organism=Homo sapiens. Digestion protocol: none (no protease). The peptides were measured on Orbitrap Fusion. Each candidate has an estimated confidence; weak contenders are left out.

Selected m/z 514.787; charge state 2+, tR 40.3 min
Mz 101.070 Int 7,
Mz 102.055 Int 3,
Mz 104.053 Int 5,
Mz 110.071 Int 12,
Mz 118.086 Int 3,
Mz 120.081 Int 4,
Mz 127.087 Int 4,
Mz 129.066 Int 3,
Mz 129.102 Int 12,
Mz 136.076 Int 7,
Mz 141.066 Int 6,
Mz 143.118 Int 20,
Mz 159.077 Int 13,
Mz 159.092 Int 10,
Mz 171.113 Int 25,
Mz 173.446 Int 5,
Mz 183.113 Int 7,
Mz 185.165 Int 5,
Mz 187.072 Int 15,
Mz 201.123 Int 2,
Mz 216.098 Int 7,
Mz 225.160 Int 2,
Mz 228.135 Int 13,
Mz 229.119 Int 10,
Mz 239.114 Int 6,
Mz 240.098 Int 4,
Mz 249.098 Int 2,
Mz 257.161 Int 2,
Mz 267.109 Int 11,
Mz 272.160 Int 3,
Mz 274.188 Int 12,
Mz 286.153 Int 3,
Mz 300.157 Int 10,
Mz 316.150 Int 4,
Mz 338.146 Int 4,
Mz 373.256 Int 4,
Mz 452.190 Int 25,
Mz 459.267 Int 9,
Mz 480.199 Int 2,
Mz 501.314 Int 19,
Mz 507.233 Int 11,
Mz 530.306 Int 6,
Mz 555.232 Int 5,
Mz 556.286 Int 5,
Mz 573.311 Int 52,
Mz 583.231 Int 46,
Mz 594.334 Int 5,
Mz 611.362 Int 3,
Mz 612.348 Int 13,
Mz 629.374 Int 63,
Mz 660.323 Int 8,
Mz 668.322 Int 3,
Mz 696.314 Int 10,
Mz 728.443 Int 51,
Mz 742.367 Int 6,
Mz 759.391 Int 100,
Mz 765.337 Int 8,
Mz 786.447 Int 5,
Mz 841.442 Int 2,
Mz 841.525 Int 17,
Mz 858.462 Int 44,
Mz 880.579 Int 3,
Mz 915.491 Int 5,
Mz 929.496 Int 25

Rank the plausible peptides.
VAVWNGRQV - confident, 99%

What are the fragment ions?
759.391 -> y6, 573.311 -> y5, 858.462 -> y7, 929.496 -> y8, 171.113 -> b2, 143.118 -> a2, 228.135 -> y2-H2O, 229.119 -> y2-NH3, 159.092 -> imm(W), 459.267 -> y4, 101.070 -> imm(Q), 742.367 -> y6-NH3, 556.286 -> y5-NH3, 118.086 -> y1

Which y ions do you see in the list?
y1, y4, y5, y6, y7 and y8.

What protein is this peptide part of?
Intraflagellar transport protein 140 homolog (IFT140, Q96RY7), residues 456 to 464.